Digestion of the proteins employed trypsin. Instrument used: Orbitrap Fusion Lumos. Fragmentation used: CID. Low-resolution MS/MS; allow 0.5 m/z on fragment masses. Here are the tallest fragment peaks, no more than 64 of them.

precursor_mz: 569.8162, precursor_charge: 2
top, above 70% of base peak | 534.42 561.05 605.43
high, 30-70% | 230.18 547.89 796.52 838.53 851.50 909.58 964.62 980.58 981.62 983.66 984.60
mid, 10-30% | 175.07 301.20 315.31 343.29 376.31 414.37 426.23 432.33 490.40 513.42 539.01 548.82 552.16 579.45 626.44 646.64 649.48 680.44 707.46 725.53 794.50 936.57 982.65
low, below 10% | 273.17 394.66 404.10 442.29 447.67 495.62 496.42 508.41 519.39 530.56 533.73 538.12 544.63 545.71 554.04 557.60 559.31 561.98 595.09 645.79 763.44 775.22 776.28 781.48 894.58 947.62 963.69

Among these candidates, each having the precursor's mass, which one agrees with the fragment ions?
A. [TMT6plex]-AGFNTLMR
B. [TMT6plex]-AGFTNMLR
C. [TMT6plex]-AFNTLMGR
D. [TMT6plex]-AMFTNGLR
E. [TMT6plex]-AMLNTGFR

D.

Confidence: 0.99
Peak identities:
175.07  y1+
230.18  y4++
707.46  y6+
838.53  y7+
301.20  b1+
432.33  b2+
579.45  b3+
680.44  b4+
794.50  b5+
851.50  b6+
964.62  b7+
442.29  y4-NH3+
414.37  b2-H2O+
947.62  b7-NH3+
273.17  a1+
936.57  a7+
561.05  parent-H2O++